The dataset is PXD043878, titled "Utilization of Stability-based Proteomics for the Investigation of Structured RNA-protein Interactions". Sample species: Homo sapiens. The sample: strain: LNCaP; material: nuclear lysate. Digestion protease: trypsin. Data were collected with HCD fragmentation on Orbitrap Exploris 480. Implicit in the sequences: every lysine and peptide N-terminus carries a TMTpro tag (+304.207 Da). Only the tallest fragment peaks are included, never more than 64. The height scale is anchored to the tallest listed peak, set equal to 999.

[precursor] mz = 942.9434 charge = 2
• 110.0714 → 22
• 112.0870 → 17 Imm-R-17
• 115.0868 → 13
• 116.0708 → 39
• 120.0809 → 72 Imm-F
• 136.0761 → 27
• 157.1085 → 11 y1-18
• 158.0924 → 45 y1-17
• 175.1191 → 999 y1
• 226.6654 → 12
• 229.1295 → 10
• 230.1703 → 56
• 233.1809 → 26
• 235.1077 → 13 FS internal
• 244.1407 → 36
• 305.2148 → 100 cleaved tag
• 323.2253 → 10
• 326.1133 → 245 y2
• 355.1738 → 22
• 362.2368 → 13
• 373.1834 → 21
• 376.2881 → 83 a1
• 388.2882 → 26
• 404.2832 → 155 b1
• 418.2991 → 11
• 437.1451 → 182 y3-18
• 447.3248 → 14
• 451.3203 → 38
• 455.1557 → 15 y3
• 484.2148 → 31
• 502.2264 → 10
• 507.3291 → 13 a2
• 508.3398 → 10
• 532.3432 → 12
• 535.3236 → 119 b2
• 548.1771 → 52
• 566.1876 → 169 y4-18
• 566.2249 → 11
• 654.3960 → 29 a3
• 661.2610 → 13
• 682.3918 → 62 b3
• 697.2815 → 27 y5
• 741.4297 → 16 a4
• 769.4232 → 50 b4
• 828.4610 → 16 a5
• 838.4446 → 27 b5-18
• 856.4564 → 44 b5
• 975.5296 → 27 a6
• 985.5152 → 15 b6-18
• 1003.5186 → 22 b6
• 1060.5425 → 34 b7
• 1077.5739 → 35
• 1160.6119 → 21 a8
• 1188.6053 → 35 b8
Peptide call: VMFSSFGQIEEC[Trioxidation]R
Posterior probability: 90%
Not ruled out: n/a
Mods: trioxidation on C12
Chemical formula: C74[13C]7H126N18[15N]2O27S2
Theoretical neutral mass: 1883.8718 Da
Explained intensity: 82%
Backbone bonds with an ion: 11 of 12
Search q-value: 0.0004